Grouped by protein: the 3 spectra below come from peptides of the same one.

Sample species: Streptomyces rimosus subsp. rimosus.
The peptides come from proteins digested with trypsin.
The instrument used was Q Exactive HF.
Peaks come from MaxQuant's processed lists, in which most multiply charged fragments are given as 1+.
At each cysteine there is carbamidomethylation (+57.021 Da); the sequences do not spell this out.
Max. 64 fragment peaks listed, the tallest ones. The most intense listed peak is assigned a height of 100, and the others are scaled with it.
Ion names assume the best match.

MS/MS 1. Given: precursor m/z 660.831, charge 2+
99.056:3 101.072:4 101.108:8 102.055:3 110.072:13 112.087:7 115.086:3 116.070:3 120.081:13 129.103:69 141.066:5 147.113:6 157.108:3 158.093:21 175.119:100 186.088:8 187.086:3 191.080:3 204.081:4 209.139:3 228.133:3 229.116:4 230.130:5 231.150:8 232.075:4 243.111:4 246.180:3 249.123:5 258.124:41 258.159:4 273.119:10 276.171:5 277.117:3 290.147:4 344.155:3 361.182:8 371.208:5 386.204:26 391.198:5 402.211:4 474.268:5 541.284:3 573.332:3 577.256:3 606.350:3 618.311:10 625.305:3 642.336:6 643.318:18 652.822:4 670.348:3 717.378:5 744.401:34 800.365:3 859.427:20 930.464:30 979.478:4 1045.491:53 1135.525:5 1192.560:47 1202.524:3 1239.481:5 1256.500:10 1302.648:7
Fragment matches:
m/z 175.119: y1+ +R
m/z 361.182: y3+ +GE
m/z 474.268: y4+ +I
m/z 573.332: y5+ +V
m/z 744.401: y7+ +GN
m/z 859.427: y8+ +D
m/z 930.464: y9+ +A
m/z 1045.491: y10+ +D
m/z 1192.560: y11+ +F
m/z 276.171: b2+ +KF
m/z 391.198: b3+ +D
m/z 157.108: y1-H2O+
m/z 158.093: y1-NH3+
m/z 344.155: y3-NH3+
m/z 670.348: y6-NH3+
m/z 258.159: b2-H2O+
m/z 101.108: a1+
m/z 102.055: imm(E)
m/z 112.087: imm(R-NH3)
m/z 120.081: imm(F)
Best match: KFDADGNVIGER [high]

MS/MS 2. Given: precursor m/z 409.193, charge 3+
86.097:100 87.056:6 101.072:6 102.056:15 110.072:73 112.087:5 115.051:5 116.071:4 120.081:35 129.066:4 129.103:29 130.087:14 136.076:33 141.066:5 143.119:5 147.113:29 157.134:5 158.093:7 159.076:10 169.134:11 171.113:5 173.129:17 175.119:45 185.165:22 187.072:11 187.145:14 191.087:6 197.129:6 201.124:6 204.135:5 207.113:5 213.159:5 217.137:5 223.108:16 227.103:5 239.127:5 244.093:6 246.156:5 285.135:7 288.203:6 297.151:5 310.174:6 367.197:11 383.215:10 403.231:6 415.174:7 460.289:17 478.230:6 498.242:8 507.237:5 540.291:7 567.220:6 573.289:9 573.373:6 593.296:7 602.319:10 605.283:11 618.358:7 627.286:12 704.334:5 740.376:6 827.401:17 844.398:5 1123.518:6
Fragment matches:
m/z 147.113: y1+ +K
m/z 310.174: y2+ +Y
m/z 367.197: y3+ +G
m/z 593.296: y5+ +PE
m/z 297.151: y5++
m/z 415.174: b3+ +YNH
m/z 129.103: y1-H2O+
m/z 130.087: y1-NH3+
m/z 478.230: y4-H2O+
m/z 87.056: imm(N)
m/z 102.056: imm(E)
m/z 110.072: imm(H)
m/z 120.081: imm(F)
m/z 136.076: imm(Y)
Best match: YNHAFPEGYK [high]

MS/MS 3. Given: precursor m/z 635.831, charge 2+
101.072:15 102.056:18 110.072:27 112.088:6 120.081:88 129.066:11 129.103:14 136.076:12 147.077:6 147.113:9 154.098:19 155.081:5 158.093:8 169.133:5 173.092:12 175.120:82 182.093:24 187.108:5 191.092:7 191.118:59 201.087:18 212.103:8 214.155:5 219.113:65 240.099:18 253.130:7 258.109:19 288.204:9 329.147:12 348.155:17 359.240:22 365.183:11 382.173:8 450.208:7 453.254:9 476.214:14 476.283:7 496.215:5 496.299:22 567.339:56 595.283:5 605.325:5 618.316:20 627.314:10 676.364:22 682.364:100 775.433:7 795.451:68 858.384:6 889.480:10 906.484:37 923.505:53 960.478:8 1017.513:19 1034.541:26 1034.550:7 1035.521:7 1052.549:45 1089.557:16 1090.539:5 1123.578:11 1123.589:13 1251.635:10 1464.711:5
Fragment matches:
m/z 175.120: y1+ +R
m/z 288.204: y2+ +L
m/z 359.240: y3+ +A
m/z 496.299: y4+ +H
m/z 567.339: y5+ +A
m/z 682.364: y6+ +D
m/z 795.451: y7+ +I
m/z 923.505: y8+ +Q
m/z 1052.549: y9+ +E
m/z 1123.589: y10+ +A
m/z 219.113: b2+ +FA
m/z 348.155: b3+ +E
m/z 476.214: b4+ +Q
m/z 158.093: y1-NH3+
m/z 906.484: y8-NH3+
m/z 453.254: y8-H2O++
m/z 1034.541: y9-H2O+
m/z 1035.521: y9-NH3+
m/z 191.118: a2+
m/z 627.314: parent-NH3++
m/z 173.092: AE-CO internal
m/z 201.087: AE internal
m/z 240.099: EQ-H2O internal
m/z 258.109: EQ internal
m/z 329.147: AEQ internal
m/z 101.072: imm(Q)
m/z 102.056: imm(E)
m/z 110.072: imm(H)
m/z 112.088: imm(R-NH3)
m/z 120.081: imm(F)
Best match: FAEQIDAHALR [high]

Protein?
NAD-specific glutamate dehydrogenase (gdhB2, A0ABY3Z564).